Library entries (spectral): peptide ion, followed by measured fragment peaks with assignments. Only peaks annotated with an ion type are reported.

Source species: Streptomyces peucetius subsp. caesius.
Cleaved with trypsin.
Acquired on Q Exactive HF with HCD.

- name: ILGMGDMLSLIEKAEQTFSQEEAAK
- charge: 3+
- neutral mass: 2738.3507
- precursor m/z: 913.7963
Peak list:
199.181	1000 [a2]
218.151	113 [y2]
227.175	468 [b2]
284.196	649 [b3]
289.187	171 [y3]
304.097	80 [int. MGD]
361.115	82 [int. GMGD]
418.232	132 [y4]
547.271	91 [y5]
675.324	78 [y6]
762.360	196 [y7]
909.430	147 [y8]
1010.470	203 [y9]
1138.530	152 [y10]
1163.056	97 [y21++]
1248.583	76 [y23-NH3++]
1257.100	230 [y23++]
1267.578	185 [y11]
1338.622	352 [y12]
1466.698	188 [y13]
1577.728	77 [y14-H2O]
1595.745	207 [y14]
1708.824	158 [y15]
1908.953	96 [y17]
//
Probability: 99%

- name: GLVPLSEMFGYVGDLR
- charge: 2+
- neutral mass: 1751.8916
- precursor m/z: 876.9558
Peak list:
143.118	221 [a2]
171.113	273 [b2]
175.119	122 [y1]
183.149	597 [int. PL-CO]
197.130	31 [int. VP]
211.144	288 [int. PL]
217.082	49 [int. SE]
270.181	81 [b3]
271.177	40 [y2-NH3]
280.166	71 [int. PLS-H2O]
288.203	1000 [y2]
298.176	169 [int. PLS]
348.123	47 [int. SEM]
367.232	27 [b4]
427.219	191 [int. PLSE]
460.252	112 [y4]
558.261	86 [int. PLSEM]
559.324	129 [y5]
722.383	99 [y6]
733.360	35 [y13-H2O++]
742.370	100 [y13++]
779.405	450 [y7]
926.473	471 [y8]
1057.515	310 [y9]
1186.559	189 [y10]
1273.590	599 [y11]
1386.673	123 [y12]
1483.727	538 [y13]
//
Probability: 99%

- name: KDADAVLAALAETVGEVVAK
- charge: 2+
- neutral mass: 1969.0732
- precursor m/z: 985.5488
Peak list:
147.113	218 [y1]
218.150	439 [y2]
226.119	143 [b2-H2O]
244.130	316 [b2]
286.139	270 [int. DAV]
315.167	360 [b3]
317.218	416 [y3]
357.177	181 [int. ADAV]
373.135	254 [int. DADA]
385.209	148 [int. ALAE]
412.183	196 [b4-H2O]
416.287	347 [y4]
430.194	470 [b4]
501.231	400 [b5]
572.306	298 [a6]
600.299	813 [b6]
602.352	516 [y6]
626.328	169 [b13-H2O++]
701.416	159 [y7]
713.383	543 [b7]
784.422	490 [b8]
855.459	512 [b9]
931.506	300 [y9]
968.548	367 [b10]
1002.546	588 [y10]
1039.579	194 [b11]
1115.636	624 [y11]
1168.632	172 [b12]
1186.667	807 [y12]
1257.708	872 [y13]
1370.787	1000 [y14]
1540.895	152 [y16]
//
Probability: 99%

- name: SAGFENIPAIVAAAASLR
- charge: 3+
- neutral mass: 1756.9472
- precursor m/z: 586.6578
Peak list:
131.082	134 [a2]
141.103	104 [int. PA-CO]
143.082	139 [int. AA]
143.118	132 [int. VA-CO]
158.092	65 [y1-NH3]
159.077	110 [b2]
169.097	278 [int. PA]
171.113	81 [int. VA]
175.119	296 [y1]
185.165	61 [int. IV-CO]
213.159	49 [int. IV]
214.118	68 [int. AAA]
242.151	51 [int. VAA]
271.176	48 [y2-NH3]
282.182	151 [int. IPA]
288.202	91 [y2]
375.235	176 [y3]
396.227	49 [int. NIPA]
429.244	54 [y4-NH3]
446.272	459 [y4]
474.203	51 [b5-H2O]
517.310	779 [y5]
588.346	953 [y6]
589.229	118 [b6-NH3]
606.254	57 [b6]
659.384	1000 [y7]
691.341	50 [a7]
701.322	102 [b7-H2O]
702.310	192 [b7-NH3]
719.336	279 [b7]
758.452	420 [y8]
887.426	327 [b9]
1000.509	300 [b10]
1039.626	215 [y11]
//
Probability: 99%

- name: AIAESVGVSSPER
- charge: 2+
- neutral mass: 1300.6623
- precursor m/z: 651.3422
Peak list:
112.088	55 [immonium R-NH3]
157.134	689 [a2]
158.093	70 [y1-NH3]
173.092	85 [int. AE-CO]
175.119	352 [y1]
185.129	549 [b2]
201.087	231 [int. AE]
217.084	54 [int. ES]
256.166	223 [b3]
270.109	154 [int. AES-H2O]
288.121	103 [int. AES]
384.190	115 [y3-NH3]
401.212	97 [y3]
488.247	175 [y4]
575.279	312 [y5]
674.348	177 [y6]
731.367	1000 [y7]
830.437	208 [y8]
917.471	417 [y9]
1046.507	204 [y10]
1117.547	298 [y11]
//
Probability: 99%

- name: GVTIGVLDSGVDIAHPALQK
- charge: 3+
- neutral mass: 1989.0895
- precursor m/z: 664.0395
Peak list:
157.097	617 [b2]
157.134	294 [int. IA-CO]
185.129	239 [int. IA]
187.144	768 [int. TI-CO]
215.139	287 [int. TI]
229.118	170 [int. LD]
240.135	923 [b3-H2O]
258.144	683 [b3]
260.087	134 [int. DSG]
270.182	166 [int. IGV]
272.161	252 [int. TIG]
275.172	150 [y2]
353.218	247 [b4-H2O]
359.157	219 [int. DSGV]
388.255	130 [y3]
410.240	195 [b5-H2O]
556.345	1000 [y5]
618.339	131 [y12++]
693.399	337 [y6]
764.435	338 [y7]
810.447	137 [y16++]
877.521	242 [y8]
992.552	511 [y9]
1148.635	261 [y11]
1235.674	192 [y12]
1350.692	299 [y13]
//
Probability: 99%